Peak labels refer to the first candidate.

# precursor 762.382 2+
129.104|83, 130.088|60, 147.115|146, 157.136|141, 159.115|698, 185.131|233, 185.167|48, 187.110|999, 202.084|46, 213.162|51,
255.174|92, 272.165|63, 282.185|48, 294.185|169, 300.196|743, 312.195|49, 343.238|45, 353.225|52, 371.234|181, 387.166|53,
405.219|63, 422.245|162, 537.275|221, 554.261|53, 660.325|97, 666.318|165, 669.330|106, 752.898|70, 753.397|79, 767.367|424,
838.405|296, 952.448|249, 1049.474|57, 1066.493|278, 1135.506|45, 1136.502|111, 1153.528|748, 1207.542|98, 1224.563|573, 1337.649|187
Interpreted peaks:
129.10	y1-H2O
130.09	y1-NH3
147.12	y1
157.14	internal-LA-CO
159.12	a2
185.13	internal-LA
185.17	internal-VL-CO
187.11	b2
202.08	internal-SN
213.16	internal-VL
272.17	internal-LAS
282.19	b3-H2O
294.19	y2
300.20	b3
343.24	a4
353.23	b4-H2O
371.23	b4
387.17	internal-ASNN
405.22	y3-NH3
422.25	y3
537.28	y4
660.33	y12-H2O(2+)
666.32	y5
669.33	y12(2+)
767.37	y6
838.41	y7
952.45	y8
1049.47	y9-NH3
1066.49	y9
1135.51	y10-H2O
1136.50	y10-NH3
1153.53	y10
1207.54	y11-NH3
1224.56	y11
1337.65	y12
Possible peptides:
* SVLASNNATEDQFK: firm
Modified residues: none
Chemical formula: C64H102N18O25
Calculated mass: 1522.7264 Da
Intensity explained: 96%
Backbone bonds with an ion: 12 of 13
Observed mass: 1522.749 Da
Order taken from the database: S1-V2

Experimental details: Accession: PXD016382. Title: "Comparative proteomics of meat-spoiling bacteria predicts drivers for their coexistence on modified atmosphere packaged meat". Sample details: material: bacterial cells; medium: meat simulation medium; time: exponential growth phase. The proteins were cleaved with trypsin. Fragmentation by HCD; spectra measured on Q Exactive HF-X.